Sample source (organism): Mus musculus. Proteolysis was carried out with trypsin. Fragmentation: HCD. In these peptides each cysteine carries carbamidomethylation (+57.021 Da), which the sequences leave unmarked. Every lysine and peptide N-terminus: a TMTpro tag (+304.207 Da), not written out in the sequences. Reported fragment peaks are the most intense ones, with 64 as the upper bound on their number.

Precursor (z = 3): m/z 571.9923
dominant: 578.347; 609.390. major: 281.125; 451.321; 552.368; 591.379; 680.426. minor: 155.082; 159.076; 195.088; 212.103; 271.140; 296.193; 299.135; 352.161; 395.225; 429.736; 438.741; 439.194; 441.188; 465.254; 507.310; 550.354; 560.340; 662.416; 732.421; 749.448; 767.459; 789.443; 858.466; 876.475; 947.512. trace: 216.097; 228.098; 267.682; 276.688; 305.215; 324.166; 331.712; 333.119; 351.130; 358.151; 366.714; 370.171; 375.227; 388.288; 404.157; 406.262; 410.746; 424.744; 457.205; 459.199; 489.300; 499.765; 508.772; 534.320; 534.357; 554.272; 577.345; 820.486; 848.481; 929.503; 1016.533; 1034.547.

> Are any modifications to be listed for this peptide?
None.

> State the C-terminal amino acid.
K (lysine).

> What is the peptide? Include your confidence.
1. TTAPGGSASAGTK (99%)

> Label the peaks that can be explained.
155.082 PG internal | 159.076 SA internal | 212.103 PGG internal | 216.097 GSA internal | 267.682 y2-18^2 | 276.688 y2^2 | 296.193 y3-18^2 | 299.135 PGGS internal | 305.215 tag ion | 331.712 y4-18^2 | 370.171 PGGSA internal | 375.227 y5-18^2 | 406.262 b1 | 410.746 y6-18^2 | 451.321 y1 | 457.205 PGGSAS internal | 489.300 b2-18 | 507.310 b2 | 534.357 y2-18 | 550.354 a3 | 552.368 y2 | 560.340 b3-18 | 578.347 b3 | 591.379 y3-18 | 609.390 y3 | 662.416 y4-18 | 680.426 y4 | 732.421 b5 | 749.448 y5-18 | 767.459 y5 | 789.443 b6 | 820.486 y6-18 | 848.481 a7 | 858.466 b7-18 | 876.475 b7 | 929.503 b8-18 | 947.512 b8 | 1016.533 b9-18 | 1034.547 b9

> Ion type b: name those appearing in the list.
b1, b2, b3, b5, b6, b7, b8 and b9.

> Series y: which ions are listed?
y1, y2, y3, y4 and y5.

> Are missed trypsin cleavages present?
No, none.

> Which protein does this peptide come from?
Cytoskeleton-associated protein 5 (Ckap5, A2AGT5), residues 560 to 572.